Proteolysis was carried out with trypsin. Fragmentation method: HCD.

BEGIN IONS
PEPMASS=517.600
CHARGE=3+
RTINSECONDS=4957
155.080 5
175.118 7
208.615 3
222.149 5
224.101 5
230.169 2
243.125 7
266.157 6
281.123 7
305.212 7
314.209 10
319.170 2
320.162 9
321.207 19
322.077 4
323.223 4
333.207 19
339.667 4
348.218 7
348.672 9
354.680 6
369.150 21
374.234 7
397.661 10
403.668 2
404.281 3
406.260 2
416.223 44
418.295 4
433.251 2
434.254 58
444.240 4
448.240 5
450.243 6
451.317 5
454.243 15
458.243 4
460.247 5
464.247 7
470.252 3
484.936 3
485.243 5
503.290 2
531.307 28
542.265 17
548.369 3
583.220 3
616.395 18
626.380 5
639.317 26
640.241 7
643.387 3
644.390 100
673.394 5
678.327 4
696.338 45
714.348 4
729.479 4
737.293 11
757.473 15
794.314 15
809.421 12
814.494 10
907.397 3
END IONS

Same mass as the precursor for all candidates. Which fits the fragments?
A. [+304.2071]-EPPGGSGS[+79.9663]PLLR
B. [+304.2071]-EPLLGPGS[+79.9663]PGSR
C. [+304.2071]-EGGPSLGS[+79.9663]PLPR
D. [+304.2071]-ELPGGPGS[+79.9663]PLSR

B, peptide [+304.2071]-EPLLGPGS[+79.9663]PGSR. Tally of matched b and y ions: 3 for A, 16 for B, 2 for C and 4 for D.

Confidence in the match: 99%
Identified fragments:
y1	175.118
y3	319.170
y4	416.223
y4^2+	208.615
y5	583.220
y6	640.241
y7	737.293
y7^2+	369.150
y8	794.314
y8^2+	397.661
y9	907.397
b1	434.254
b2	531.307
b3	644.390
b4	757.473
b5	814.494
y5-98	485.243
y5-98^2+	243.125
y6-98	542.265
y7-98	639.317
y7-98^2+	320.162
y8-98	696.338
y8-98^2+	348.672
y9-98	809.421
b3-18	626.380
a1	406.260
a3	616.395
a4	729.479
precursor-98^3+	484.936
internal GP	155.080
internal PGS[+79.9663]	322.077
cleaved tag	305.212